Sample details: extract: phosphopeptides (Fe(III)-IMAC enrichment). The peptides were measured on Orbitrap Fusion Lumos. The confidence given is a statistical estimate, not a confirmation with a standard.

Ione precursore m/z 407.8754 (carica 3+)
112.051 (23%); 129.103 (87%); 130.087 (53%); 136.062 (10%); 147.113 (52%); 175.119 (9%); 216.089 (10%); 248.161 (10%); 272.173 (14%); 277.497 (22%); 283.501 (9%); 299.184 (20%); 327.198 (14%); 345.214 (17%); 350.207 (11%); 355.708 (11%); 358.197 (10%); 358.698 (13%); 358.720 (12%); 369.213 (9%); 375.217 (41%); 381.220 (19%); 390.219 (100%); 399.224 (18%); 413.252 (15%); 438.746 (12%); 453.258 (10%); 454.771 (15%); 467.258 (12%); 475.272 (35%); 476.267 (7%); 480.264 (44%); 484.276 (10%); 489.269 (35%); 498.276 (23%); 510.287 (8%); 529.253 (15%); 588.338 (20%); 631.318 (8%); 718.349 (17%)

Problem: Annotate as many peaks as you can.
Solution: y1-H2O (129.103), y1-NH3 (130.087), y1 (147.113), y2 (248.161), b3 (299.184), b6 2+ (327.198), y3 (345.214), b7 2+ (355.708), precursor-H3PO4 3+ (375.217), b8-H3PO4 2+ (390.219), b9-H3PO4 2+ (438.746), y10-H3PO4 2+ (484.276), b10-H3PO4 2+ (489.269), b10-H2O 2+ (529.253)

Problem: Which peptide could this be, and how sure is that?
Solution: RAAPTRGS(ph)PTK - 0.95